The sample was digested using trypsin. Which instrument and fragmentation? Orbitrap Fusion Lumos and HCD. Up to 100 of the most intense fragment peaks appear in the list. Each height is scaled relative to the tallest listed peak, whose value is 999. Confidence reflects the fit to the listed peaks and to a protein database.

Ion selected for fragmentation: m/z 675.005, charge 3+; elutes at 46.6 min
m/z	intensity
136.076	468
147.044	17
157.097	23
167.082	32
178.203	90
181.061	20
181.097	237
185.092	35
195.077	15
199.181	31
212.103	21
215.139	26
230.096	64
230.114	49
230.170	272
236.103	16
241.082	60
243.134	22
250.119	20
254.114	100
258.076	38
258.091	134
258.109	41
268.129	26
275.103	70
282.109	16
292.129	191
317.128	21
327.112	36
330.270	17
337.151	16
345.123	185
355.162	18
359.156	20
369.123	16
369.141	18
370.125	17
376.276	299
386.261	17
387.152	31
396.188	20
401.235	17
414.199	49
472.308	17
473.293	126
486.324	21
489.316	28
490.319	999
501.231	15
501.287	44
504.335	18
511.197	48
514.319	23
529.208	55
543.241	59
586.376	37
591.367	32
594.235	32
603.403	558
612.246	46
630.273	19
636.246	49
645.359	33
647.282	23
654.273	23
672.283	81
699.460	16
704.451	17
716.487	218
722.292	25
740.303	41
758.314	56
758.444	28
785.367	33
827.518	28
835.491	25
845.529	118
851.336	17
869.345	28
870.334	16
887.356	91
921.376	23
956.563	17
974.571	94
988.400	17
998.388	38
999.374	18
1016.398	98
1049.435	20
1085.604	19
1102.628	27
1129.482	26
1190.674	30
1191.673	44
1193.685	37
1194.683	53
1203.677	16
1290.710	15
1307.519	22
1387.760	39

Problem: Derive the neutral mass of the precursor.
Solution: Take the m/z, subtract 1.00728, multiply what remains by 3, and you get 2021.993 Da.

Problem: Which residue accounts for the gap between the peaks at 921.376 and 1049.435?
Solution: The peaks are 128.059 apart, matching glutamine (Q) with residue mass 128.059.

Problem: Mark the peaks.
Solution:
| m/z | ion |
|---|---|
| 376.276 | y1 +K(tmt) |
| 490.319 | y2 +N |
| 603.403 | y3 +I |
| 716.487 | y4 +L |
| 845.529 | y5 +E |
| 974.571 | y6 +E |
| 1102.628 | y7 +Q |
| 1203.677 | y8 +T |
| 1290.710 | y9 +S |
| 1387.760 | y10 +P |
| 292.129 | b2 +YQ |
| 636.246 | b5 +PC(cam)S |
| 921.376 | b8 +PST |
| 1049.435 | b9 +Q |
| 1307.519 | b11 +EE |
| 472.308 | y2-H2O |
| 473.293 | y2-NH3 |
| 586.376 | y3-NH3 |
| 699.460 | y4-NH3 |
| 827.518 | y5-H2O |
| 956.563 | y6-H2O |
| 1085.604 | y7-NH3 |
| 275.103 | b2-NH3 |
| 157.097 | int(SP-CO) |
| 167.082 | int(SP-H2O) |
| 185.092 | int(SP) |
| 212.103 | int(TQ-H2O) |
| 215.139 | int(EL-CO) |
| 230.096 | int(PC(cam)-CO) |
| 230.114 | int(TQ) |
| 243.134 | int(EL) |
| 258.091 | int(PC(cam)) |
| 258.109 | int(QE) |
| 327.112 | int(PC(cam)S-H2O) |
| 345.123 | int(PC(cam)S) |
| 359.156 | int(TQE) |
| 369.141 | int(QEE-H2O) |
| 387.152 | int(QEE) |
| 414.199 | int(PSTQ) |
| 529.208 | int(PC(cam)SPS) |
| 543.241 | int(PSTQE) |
| 672.283 | int(PSTQEE) |
| 136.076 | imm. Y |
| 230.170 | tag ion |

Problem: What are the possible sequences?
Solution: YQPC(cam)SPSTQEELINK(tmt)
Match confidence: very high, 99%

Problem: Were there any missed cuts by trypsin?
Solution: None present.

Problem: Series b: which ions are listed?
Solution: b2, b5, b8, b9 and b11.